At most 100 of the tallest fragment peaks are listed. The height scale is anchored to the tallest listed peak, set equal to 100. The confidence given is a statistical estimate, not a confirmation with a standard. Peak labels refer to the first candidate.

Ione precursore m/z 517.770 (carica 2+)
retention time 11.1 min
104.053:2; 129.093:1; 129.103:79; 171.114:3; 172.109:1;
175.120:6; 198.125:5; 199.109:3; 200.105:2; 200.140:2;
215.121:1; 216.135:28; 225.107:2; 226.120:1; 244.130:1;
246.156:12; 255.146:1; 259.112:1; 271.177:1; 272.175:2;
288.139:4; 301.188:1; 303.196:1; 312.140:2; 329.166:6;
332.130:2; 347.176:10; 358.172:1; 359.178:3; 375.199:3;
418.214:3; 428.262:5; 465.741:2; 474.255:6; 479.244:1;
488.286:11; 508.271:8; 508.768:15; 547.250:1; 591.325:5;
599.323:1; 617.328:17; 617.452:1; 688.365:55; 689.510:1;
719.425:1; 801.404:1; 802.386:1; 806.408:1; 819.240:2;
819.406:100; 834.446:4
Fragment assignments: y1 = 175.120 | y2 = 246.156 | y3 = 375.199 | y4 = 488.286 | y5 = 617.328 | y6 = 688.365 | y7 = 819.406 | y8++ = 474.255 | b2 = 216.135 | b3 = 347.176 | b4 = 418.214 | y3-NH3 = 358.172 | y5-H2O = 599.323 | y7-NH3 = 802.386 | y8-NH3++ = 465.741 | b2-H2O = 198.125 | b2-NH3 = 199.109 | b3-H2O = 329.166 | prec-H2O++ = 508.768 | internal MAE = 332.130 | immonium M = 104.053
Shortlist:
- SKMAEIEAR | 99%
PTMs: none; Calculated mass: 1033.5226 Da; Backbone bonds with an ion: 8 of 8; Source protein: Uncharacterized protein (SAMN02745219_02862, A0A1M6KF00); Location: 6-14; Stretches of unproven order: none
Likely co-fragmented peptide: QADKYGVPR [z=2] - b2 = 200.105 | y2 = 272.175 | y4 = 428.262 | y5 = 591.325 | y6 = 719.425 | y7 = 834.446

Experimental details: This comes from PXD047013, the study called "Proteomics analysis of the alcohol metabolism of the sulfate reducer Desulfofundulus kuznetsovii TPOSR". Sampled organism(s): Desulfofundulus sp. TPOSR. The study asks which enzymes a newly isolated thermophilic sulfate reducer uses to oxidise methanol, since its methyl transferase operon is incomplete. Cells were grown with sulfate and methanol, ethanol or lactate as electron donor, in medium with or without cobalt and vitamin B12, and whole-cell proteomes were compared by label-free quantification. Sample conditions: strain: TPOSR (DSM 110707); genome: GCF_011393055.1; material: cells; treatment: lactate (20 mM) as electron donor; time: mid-exponential phase. Cleaved with trypsin. Instrument: Orbitrap Exploris 480, HCD.